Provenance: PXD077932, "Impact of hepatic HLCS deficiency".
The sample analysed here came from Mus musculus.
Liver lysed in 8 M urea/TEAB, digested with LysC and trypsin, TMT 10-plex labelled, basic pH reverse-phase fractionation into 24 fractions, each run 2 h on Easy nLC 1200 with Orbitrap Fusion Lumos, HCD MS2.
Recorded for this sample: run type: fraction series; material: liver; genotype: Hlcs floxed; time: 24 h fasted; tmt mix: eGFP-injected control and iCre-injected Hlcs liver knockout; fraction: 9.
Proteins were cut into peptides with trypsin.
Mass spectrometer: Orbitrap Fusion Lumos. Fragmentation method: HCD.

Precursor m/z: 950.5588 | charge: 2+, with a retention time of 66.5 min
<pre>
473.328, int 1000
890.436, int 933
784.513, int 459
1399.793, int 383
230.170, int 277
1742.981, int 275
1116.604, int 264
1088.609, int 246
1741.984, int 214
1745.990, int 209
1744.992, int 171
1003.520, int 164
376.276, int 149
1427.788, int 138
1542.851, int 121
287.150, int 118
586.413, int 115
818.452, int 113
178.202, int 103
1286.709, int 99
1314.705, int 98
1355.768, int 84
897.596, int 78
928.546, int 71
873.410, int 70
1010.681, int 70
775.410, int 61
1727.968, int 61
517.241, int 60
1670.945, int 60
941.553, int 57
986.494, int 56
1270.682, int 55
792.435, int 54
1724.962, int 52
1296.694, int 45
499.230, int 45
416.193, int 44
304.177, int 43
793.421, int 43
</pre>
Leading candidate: FRETLQDLLPTLPK(+229.16), almost certain
Mods: a TMT 6/10/11-plex tag on K14 | Calculated mass: 1899.1032 Da | Matched intensity: 74% | Bond coverage: 8 of 13 | Source protein: SEC14-like protein 4 (Sec14l4, Q8R0F9) | Residues: 19-32
Fragment ions:
m/z 376.276: y1+
m/z 473.328: y2+
m/z 586.413: y3+
m/z 784.513: y5+
m/z 897.596: y6+
m/z 1010.681: y7+
m/z 304.177: b2+
m/z 775.410: b6+
m/z 890.436: b7+
m/z 1003.520: b8+
m/z 1116.604: b9+
m/z 1314.705: b11+
m/z 1427.788: b12+
m/z 287.150: b2-NH3+
m/z 416.193: b3-NH3+
m/z 517.241: b4-NH3+
m/z 873.410: b7-NH3+
m/z 986.494: b8-NH3+
m/z 1296.694: b11-H2O+
m/z 1088.609: a9+
m/z 1286.709: a11+
m/z 1399.793: a12+
m/z 941.553: parent-H2O++
m/z 230.170: intact tag